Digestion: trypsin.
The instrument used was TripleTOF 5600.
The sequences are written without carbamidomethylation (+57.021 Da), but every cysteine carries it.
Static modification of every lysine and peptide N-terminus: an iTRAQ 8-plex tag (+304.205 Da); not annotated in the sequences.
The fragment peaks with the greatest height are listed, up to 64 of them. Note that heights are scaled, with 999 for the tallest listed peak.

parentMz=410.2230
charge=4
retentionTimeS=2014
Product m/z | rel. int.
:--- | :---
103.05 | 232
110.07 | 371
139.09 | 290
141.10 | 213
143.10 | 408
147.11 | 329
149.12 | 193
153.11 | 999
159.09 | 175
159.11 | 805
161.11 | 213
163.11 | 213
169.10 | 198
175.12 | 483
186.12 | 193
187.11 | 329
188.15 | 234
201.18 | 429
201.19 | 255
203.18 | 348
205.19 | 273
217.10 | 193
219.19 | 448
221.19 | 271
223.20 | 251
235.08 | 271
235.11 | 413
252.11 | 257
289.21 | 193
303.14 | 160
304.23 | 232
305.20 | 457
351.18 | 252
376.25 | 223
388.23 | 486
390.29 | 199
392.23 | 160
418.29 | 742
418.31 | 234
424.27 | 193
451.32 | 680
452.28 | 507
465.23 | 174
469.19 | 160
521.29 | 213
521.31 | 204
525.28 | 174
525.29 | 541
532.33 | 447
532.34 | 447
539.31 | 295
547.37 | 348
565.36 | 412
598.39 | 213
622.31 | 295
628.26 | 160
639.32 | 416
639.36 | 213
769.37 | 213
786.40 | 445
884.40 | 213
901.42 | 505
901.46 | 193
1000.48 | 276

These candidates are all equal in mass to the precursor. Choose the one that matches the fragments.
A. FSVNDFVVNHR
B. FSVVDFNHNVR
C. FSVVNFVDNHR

B, i.e. FSVVDFNHNVR.

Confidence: 99%
Labelled peaks:
m/z 175.12: y1 +R
m/z 388.23: y3 +NV
m/z 525.29: y4 +H
m/z 639.32: y5 +N
m/z 786.40: y6 +F
m/z 901.42: y7 +D
m/z 1000.48: y8 +V
m/z 452.28: b1 +F
m/z 539.31: b2 +S
m/z 622.31: y5-NH3
m/z 769.37: y6-NH3
m/z 884.40: y7-NH3
m/z 521.29: b2-H2O
m/z 110.07: immonium H